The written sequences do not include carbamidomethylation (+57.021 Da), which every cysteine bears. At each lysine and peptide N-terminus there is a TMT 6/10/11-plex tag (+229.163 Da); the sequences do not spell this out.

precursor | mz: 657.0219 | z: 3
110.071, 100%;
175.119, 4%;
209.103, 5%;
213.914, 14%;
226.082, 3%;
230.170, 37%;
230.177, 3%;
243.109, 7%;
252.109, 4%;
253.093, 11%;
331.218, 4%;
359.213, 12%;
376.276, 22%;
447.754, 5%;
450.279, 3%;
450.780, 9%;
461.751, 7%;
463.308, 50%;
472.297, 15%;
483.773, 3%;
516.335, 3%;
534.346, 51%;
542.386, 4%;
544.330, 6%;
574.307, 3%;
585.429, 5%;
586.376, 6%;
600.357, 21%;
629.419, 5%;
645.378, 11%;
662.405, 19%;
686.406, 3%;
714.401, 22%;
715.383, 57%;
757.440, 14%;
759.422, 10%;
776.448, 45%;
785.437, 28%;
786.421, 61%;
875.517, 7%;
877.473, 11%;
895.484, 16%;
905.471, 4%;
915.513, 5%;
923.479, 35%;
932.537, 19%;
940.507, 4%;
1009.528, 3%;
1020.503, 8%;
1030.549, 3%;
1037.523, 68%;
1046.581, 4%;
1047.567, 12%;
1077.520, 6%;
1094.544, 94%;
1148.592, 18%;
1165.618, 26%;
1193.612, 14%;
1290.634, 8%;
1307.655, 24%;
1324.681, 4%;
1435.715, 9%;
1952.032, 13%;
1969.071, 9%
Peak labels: 376.276 is y1 | 463.308 is y2 | 534.346 is y3 | 662.405 is y4 | 776.448 is y5 | 875.517 is y6 | 932.537 is y7 | 1046.581 is y8 | 359.213 is b1 | 472.297 is b2 | 600.357 is b3 | 715.383 is b4 | 786.421 is b5 | 923.479 is b6 | 1037.523 is b7 | 1094.544 is b8 | 1193.612 is b9 | 1307.655 is b10 | 1435.715 is b11 | 516.335 is y3-H2O | 645.378 is y4-NH3 | 759.422 is y5-NH3 | 915.513 is y7-NH3 | 905.471 is b6-H2O | 1020.503 is b7-NH3 | 1077.520 is b8-NH3 | 1290.634 is b10-NH3 | 331.218 is a1 | 895.484 is a6 | 1009.528 is a7 | 1165.618 is a9 | 209.103 is internal AH | 243.109 is internal NQ | 252.109 is internal HN | 110.071 is imm H | 230.170 is whole tag
Possible identities: {"ELQN[Deamidated]AHNGVNQASK": 0.80, "ELQNAHN[Deamidated]GVNQASK": 0.10}
Protein: Suprabasin (SBSN, Q6UWP8)
Taxon: Homo sapiens
Measured neutral mass: 1968.044 Da

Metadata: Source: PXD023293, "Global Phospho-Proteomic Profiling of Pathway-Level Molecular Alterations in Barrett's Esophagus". Derived from Homo sapiens. The sample: material: esophageal biopsy; multiplexed: Barrett's esophagus, paired adjacent normal and non-Barrett's control biopsies. Digestion protease: trypsin. The mass spectrometer was Q Exactive HF-X. Processing: isotope clusters collapsed and converted to charge 1; other peaks left as measured.